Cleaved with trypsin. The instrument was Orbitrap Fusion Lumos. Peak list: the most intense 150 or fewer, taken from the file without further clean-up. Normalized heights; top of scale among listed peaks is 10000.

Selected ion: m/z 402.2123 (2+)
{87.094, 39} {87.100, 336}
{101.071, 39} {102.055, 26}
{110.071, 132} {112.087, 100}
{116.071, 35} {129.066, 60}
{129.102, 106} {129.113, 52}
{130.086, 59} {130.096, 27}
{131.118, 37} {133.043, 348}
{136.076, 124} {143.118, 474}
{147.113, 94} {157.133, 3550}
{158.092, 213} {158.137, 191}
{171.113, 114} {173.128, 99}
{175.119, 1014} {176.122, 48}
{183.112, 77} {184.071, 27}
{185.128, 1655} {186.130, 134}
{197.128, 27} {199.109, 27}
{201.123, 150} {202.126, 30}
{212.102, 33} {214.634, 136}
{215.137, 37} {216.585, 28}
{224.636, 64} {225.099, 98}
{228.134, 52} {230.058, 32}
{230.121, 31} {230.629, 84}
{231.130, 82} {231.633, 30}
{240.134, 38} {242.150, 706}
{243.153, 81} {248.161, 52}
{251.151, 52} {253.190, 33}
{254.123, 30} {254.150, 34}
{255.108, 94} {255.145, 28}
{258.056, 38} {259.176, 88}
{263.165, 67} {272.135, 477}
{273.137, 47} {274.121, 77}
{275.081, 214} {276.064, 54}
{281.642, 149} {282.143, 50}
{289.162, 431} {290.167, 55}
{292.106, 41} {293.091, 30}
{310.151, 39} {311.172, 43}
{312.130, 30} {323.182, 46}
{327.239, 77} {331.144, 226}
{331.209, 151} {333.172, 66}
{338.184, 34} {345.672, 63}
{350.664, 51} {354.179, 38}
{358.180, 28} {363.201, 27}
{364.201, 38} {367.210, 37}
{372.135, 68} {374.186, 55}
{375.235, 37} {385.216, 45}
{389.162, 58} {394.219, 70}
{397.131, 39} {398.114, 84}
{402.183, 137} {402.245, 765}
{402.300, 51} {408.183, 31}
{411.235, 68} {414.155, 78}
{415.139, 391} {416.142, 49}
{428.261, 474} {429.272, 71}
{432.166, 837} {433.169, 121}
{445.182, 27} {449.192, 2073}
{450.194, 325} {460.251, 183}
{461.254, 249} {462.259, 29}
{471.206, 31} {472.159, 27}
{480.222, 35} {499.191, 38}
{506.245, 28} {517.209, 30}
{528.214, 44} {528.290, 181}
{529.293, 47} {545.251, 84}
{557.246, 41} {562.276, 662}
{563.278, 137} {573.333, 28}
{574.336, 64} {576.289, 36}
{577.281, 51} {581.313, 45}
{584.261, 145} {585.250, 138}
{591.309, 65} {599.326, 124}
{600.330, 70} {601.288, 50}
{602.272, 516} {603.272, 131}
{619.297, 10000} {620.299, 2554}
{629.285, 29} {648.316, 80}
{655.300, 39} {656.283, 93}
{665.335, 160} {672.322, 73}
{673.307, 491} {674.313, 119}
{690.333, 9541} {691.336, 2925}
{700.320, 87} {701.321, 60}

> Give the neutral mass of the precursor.
Neutral mass = 2 × (m/z − 1.00728) = 802.410 Da.

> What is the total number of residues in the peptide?
Number of residues: 7.

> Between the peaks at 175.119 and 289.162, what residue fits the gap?
The match is asparagine (N): gap 114.043, residue mass 114.043.

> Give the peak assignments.
619.30 -> y5, 690.33 -> y6, 157.13 -> a2, 691.34 -> y6 isotope, 620.30 -> y5 isotope, 449.19 -> y3, 185.13 -> b2, 175.12 -> y1, 432.17 -> y3-NH3, 242.15 -> b3, 562.28 -> y4, 602.27 -> y5-NH3, 673.31 -> y6-NH3, 272.14 -> y2-NH3, 143.12 -> int. GL-CO, 289.16 -> y2, 133.04 -> imm. C(cam), 450.19 -> y3 isotope, 331.14 -> int. GLC[+57.0215], 275.08 -> int. C[+57.0215]N, 158.09 -> y1-NH3, 158.14 -> a2 isotope, 281.64 -> y4 2+, 563.28 -> y4 isotope, 402.18 -> int. AGLC[+57.0215], 186.13 -> b2 isotope, 603.27 -> y5-NH3 isotope, 433.17 -> y3-NH3 isotope, 674.31 -> y6-NH3 isotope, 171.11 -> int. GL, 112.09 -> imm. R-NH3, 545.25 -> y4-NH3, 243.15 -> b3 isotope, 274.12 -> int. LC[+57.0215], 345.67 -> y6 2+, 129.07 -> int. AG, 290.17 -> y2 isotope, 129.11 -> imm. R, 282.14 -> y4 2+ isotope, 176.12 -> y1 isotope, 273.14 -> y2-NH3 isotope, 310.15 -> y5 2+, 101.07 -> int. AG-CO

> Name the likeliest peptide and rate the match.
IAGLC[+57.0215]NR
ID confidence: firm